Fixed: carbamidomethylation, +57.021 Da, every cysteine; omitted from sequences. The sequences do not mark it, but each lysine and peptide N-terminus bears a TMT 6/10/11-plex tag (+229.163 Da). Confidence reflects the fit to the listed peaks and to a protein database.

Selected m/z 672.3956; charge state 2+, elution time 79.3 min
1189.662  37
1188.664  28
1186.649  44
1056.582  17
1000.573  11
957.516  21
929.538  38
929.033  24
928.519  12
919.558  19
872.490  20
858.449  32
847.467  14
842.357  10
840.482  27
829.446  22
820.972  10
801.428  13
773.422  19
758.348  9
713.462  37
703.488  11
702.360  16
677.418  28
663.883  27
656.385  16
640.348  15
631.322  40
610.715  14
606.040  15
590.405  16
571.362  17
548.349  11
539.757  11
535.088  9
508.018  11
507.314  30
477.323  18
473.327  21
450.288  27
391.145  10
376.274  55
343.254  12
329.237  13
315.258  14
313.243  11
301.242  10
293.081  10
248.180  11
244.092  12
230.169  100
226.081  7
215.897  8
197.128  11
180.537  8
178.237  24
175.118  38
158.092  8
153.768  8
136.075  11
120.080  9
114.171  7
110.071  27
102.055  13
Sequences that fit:
1) NATDAVGVVLR [high, 99%]
Modifications: only the fixed ones
Precursor mass error: -0.4 ppm
Matched intensity: 32%
Bond coverage: 9 of 10
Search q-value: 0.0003
From protein: Small ribosomal subunit protein mS29 (DAP3, A0ABI7WXA9)
Residues: 279-289
Species: Felis catus
Matched peaks: y1-NH3 (158.092) | y1 (175.118) | whole tag (230.169) | b4 (631.322) | precursor-NH3++ (663.883) | b5 (702.360) | y7 (713.462) | b6 (801.428) | b7 (858.449) | y9 (929.538) | b8 (957.516) | y10 (1000.573) | b9 (1056.582)

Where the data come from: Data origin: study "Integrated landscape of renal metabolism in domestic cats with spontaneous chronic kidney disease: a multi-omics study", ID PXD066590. Species: Felis catus. Sample details: material: kidney cortex. Proteolysis was carried out with trypsin. Mass spectrometer: Orbitrap Fusion Lumos.